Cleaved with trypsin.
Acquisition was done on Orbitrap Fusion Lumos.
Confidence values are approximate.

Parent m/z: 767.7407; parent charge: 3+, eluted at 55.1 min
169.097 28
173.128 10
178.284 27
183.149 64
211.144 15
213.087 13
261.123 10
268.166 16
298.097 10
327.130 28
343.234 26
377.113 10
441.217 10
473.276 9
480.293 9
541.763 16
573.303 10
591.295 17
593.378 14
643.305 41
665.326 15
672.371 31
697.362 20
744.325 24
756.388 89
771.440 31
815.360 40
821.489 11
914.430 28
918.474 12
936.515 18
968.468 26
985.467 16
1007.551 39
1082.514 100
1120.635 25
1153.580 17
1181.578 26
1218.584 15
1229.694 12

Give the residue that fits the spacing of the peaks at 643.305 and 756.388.
Gap of 113.083 observed, consistent with residue mass 113.084 for leucine or isoleucine (L/I).

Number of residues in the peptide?
20 amino acid residues.

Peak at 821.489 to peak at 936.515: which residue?
The gap comes to 115.026. The residue that fits is aspartate (D), residue mass 115.027.

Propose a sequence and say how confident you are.
RDLEEIPDNVIADLDIHPVK 99%

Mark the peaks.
{"int(IP-CO)": 183.15, "int(IP)": 211.14, "int(PD)": 213.09, "int(PDN)": 327.13, "y3": 343.23, "y4": 480.29, "b9++": 541.76, "b10++": 591.30, "y5": 593.38, "b5": 643.31, "b6": 756.39, "y7": 821.49, "y8": 936.52, "b8": 968.47, "y9": 1007.55, "b9": 1082.51, "y10": 1120.64, "a10": 1153.58, "b10": 1181.58}

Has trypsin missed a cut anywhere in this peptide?
1 left uncut: after R1.

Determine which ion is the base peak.
The peak at m/z 1082.514 comes from b9, that is, the first 9 residues (RDLEEIPDN), charge 1+.

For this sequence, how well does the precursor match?
Against the calculated m/z of 767.7410, the error is -0.4 ppm.